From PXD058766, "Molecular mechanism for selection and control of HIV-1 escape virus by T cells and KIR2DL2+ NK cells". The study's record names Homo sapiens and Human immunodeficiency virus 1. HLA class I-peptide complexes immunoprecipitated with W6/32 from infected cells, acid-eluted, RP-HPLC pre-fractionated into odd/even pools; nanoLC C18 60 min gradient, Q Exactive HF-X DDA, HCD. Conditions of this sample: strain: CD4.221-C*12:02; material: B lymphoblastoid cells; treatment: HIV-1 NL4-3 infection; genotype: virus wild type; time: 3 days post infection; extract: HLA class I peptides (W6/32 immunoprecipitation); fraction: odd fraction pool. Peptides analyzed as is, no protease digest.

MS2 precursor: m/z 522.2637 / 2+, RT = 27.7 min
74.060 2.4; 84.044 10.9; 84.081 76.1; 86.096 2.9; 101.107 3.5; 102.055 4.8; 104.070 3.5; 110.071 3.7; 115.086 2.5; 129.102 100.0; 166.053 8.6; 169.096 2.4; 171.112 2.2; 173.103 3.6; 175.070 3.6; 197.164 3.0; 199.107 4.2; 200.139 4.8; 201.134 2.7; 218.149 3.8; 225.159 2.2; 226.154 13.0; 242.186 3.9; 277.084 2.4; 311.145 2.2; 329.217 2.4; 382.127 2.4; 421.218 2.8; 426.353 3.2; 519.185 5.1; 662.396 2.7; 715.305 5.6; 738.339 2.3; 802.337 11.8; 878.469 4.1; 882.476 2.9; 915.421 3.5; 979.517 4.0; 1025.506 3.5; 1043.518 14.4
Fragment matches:
166.053 y1+ +M[Oxidation]
382.127 y3+ +SE
519.185 y4+ +H
715.305 y6+ +PV
802.337 y7+ +S
915.421 y8+ +L
242.186 b2+ +KL
329.217 b3+ +S
662.396 b6+ +PVH
878.469 b8+ +SE
277.084 y2-H2O+
738.339 y7-CH4SO+
225.159 b2-NH3+
101.107 a1+
1043.518 precursor+
84.044 immonium E-H2O
84.081 immonium K-NH3
86.096 immonium L/I
102.055 immonium E
110.071 immonium H
Assignment: KLSPVHSEM[Oxidation]
Estimated confidence: 99%
Other contenders: nothing close
Modified residues: oxidation on M9
Mass error: +1.1 ppm
Cleavages seen: 6 of 8
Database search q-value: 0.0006
Source protein: Histone-lysine N-methyltransferase ASH1L (ASH1L, Q9NR48)
Position in protein: 177-185
Species: Homo sapiens